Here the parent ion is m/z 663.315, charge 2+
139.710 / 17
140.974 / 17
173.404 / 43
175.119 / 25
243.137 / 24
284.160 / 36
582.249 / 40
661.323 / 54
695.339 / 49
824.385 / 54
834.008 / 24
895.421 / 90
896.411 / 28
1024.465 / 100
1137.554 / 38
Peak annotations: y_1+ = 175.12 | LE internal = 243.14 | b_3-H2O+ = 284.16 | y_4+ = 582.25 | y_5+ = 695.34 | y_6+ = 824.39 | y_7+ = 895.42 | y_8+ = 1024.47 | y_9+ = 1137.55
Ranking:
1. TSLEAELYEDR (99%)
Modified residues: none
Intensity explained: 71%
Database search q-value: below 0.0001
Protein match: AAA domain (Dynein-like subfamily) (FEAC_06370, A0A0D8FW56)
Protein positions: 88-98
Protein's organism: Ferrimicrobium acidiphilum
Neutral mass: 1324.615 Da
Order taken from the database: T1-S2, Y8-D10

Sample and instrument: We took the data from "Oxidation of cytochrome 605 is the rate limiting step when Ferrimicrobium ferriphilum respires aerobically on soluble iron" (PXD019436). Sample: Ferrimicrobium acidiphilum DSM 19497. Conditions of this sample: strain: DSM 19497; material: cells. Protease used: trypsin. Acquisition: HCD on Orbitrap Fusion.